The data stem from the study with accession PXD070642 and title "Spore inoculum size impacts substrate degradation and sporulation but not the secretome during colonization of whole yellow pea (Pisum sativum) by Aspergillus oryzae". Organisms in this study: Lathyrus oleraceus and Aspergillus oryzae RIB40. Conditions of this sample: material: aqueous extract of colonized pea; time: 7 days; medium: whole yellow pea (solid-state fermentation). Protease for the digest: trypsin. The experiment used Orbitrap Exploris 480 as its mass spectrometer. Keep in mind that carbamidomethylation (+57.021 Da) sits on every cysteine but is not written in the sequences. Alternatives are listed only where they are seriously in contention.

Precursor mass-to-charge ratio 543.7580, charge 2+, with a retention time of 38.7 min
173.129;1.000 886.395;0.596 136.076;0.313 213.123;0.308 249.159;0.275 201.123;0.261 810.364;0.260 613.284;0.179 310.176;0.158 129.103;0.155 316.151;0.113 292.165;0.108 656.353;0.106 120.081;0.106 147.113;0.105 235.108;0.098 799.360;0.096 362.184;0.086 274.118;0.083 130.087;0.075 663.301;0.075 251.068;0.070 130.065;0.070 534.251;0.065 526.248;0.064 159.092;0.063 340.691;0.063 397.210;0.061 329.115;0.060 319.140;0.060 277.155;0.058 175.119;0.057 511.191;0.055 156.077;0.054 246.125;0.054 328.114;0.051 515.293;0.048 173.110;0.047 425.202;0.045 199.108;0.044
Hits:
- TVSWSTDYK | high, 99%
Elemental formula: C49H71N11O17 | Calculated mass: 1085.5029 Da | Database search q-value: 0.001 | Protein match: Probable beta-galactosidase C (lacC, Q2UMD5) | Protein positions: 229-237 | Organism: Aspergillus oryzae | Neutral mass: 1085.501 Da
Peak annotations:
ion	m/z
y1-H2O	129.103
y1-NH3	130.087
imm. Y	136.076
y1	147.113
imm. W	159.092
a2	173.129
b2	201.123
SW-CO internal	246.125
SW internal	274.118
y2-H2O	292.165
y2	310.176
y3	425.202
y4	526.248
y5	613.284
y6	799.360
y7	886.395